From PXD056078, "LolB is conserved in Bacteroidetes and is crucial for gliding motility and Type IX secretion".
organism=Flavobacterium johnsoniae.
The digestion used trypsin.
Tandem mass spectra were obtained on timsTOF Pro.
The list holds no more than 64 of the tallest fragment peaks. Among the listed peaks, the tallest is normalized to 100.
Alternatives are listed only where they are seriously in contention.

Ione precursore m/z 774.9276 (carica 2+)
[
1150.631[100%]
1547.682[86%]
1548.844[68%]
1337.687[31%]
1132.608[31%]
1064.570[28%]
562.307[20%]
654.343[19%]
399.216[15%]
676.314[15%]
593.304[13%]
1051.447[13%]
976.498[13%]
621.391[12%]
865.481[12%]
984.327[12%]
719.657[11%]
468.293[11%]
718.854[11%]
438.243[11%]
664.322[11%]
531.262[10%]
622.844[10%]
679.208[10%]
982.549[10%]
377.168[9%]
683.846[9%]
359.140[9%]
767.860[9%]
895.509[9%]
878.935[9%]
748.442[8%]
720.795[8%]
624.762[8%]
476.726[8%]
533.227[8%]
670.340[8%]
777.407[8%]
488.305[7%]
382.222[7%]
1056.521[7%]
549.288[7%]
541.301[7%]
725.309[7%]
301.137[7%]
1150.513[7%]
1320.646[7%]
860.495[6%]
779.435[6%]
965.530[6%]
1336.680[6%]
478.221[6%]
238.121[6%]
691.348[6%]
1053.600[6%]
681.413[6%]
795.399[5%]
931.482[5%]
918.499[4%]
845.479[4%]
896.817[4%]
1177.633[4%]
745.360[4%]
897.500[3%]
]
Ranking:
1) IVADPASFQFLNVK [90%]
Elemental formula: C73H113N17O20; Intensity explained: 33%; Backbone bonds with an ion: 5 of 13; Organism: Flavobacterium johnsoniae; Neutral mass: 1547.841 Da; Stretches of unproven order: I1-V2, A3-D4, P5-A6, Q9-K14
Fragment matches: b4 = 399.216 | int(PASFQ) = 531.262 | b7 = 654.343 | y6 = 748.442 | y7 = 895.509 | y8 = 982.549 | y10-H2O = 1132.608 | y10 = 1150.631 | y12 = 1336.680 | p = 1548.844